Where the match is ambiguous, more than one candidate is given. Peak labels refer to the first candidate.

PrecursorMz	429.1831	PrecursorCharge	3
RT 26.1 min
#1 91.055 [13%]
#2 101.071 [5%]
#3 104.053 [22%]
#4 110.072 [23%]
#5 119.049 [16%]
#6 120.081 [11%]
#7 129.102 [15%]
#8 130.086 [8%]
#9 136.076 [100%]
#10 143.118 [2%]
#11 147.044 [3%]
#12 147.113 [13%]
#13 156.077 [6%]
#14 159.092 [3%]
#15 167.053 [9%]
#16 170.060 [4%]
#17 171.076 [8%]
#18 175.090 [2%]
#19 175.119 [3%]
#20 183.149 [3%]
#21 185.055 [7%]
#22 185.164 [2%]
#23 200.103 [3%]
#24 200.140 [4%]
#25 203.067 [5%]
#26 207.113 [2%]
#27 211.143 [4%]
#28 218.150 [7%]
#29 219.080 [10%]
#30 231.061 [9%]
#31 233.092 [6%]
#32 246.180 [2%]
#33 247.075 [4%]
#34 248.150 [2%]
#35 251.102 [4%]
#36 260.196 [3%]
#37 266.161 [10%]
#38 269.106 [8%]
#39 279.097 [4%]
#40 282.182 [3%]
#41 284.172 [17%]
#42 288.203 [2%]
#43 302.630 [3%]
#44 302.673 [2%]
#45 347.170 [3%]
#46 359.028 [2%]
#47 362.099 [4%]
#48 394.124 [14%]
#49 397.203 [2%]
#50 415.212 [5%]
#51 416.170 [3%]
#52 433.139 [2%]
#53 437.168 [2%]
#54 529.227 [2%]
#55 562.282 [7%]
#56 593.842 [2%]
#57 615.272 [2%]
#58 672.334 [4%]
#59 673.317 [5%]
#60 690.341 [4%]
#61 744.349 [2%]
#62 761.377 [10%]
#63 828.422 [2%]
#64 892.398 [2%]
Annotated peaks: 147.11: y1 +K | 284.17: y2 +H | 415.21: y3 +M | 562.28: y4 +F | 690.34: y5 +Q | 761.38: y6 +A | 279.10: b2 +YD | 394.12: b3 +D | 129.10: y1-H2O | 130.09: y1-NH3 | 266.16: y2-H2O | 397.20: y3-H2O | 673.32: y5-NH3 | 744.35: y6-NH3 | 251.10: a2 | 200.10: internal AQ | 203.07: internal DD-CO | 219.08: internal DM-CO | 231.06: internal DD | 247.08: internal DM | 269.11: internal MH | 347.17: internal AQF | 362.10: internal DDM | 433.14: internal DDMA | 101.07: Q immonium | 104.05: M immonium | 110.07: H immonium | 120.08: F immonium | 136.08: Y immonium
Possible peptides:
1. YDDMAQFMHK [99%]
Modified residues: none | Elemental formula: C56H80N14O17S2 | Calculated monoisotopic mass: 1284.5267 Da | Share of listed intensity explained: 70% | Cleavages seen: 8 of 9 | Organism: Echinococcus multilocularis | Neutral mass: 1284.527 Da | Residues the ladder does not order: Y1-D2

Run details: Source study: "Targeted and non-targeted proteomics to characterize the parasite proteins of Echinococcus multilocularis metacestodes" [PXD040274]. Sampled organism(s): Echinococcus multilocularis. Sample conditions: material: metacestode vesicle tissue; method: nanoLC C18, Q Exactive, data-dependent label-free. Protein cleavage by trypsin. Frag. method: HCD.